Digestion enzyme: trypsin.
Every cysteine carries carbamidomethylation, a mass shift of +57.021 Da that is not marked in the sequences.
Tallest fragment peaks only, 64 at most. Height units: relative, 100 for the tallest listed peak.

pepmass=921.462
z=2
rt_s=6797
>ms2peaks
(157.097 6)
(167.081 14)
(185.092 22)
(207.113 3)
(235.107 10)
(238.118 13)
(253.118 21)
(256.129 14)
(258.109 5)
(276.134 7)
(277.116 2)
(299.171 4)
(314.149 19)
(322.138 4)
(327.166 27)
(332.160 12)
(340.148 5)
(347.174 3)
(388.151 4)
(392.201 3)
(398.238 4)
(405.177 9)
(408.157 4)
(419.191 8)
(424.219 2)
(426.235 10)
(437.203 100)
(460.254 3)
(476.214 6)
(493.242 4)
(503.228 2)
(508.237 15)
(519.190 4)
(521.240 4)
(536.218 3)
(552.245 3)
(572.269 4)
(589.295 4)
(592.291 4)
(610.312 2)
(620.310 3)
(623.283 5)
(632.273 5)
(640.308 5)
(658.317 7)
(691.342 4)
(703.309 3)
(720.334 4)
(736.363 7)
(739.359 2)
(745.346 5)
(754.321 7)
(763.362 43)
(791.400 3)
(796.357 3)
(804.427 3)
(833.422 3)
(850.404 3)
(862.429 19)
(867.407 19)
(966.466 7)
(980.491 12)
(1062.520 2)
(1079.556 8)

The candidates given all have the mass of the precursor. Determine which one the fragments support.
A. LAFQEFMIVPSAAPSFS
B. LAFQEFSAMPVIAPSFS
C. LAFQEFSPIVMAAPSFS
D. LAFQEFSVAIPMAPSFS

(A)
Matches (b and y ions) = 12 for A, 7 for B, 7 for C and 7 for D.

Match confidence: 99%
Assignments: {"253.118": "y2", "340.148": "y3", "437.203": "y4", "508.237": "y5", "763.362": "y8", "862.429": "y9", "460.254": "b4", "589.295": "b5", "736.363": "b6", "867.407": "b7", "980.491": "b8", "1079.556": "b9", "235.107": "y2-18", "322.138": "y3-18", "419.191": "y4-18", "745.346": "y8-18", "572.269": "b5-17", "1062.520": "b9-17", "157.097": "int(PS-28)", "167.081": "int(PS-18)", "185.092": "int(PS)", "238.118": "int(PSA-18)", "256.129": "int(PSA)", "258.109": "int(QE)", "276.134": "int(FQ)", "277.116": "int(EF)", "314.149": "int(PSF-18)", "327.166": "int(PSAA)", "332.160": "int(PSF)", "392.201": "int(FMI)", "405.177": "int(FQE)", "408.157": "int(EFM)", "424.219": "int(PSAAP)", "476.214": "int(AFQE)", "521.240": "int(EFMI)", "536.218": "int(QEFM)", "552.245": "int(FQEF)"}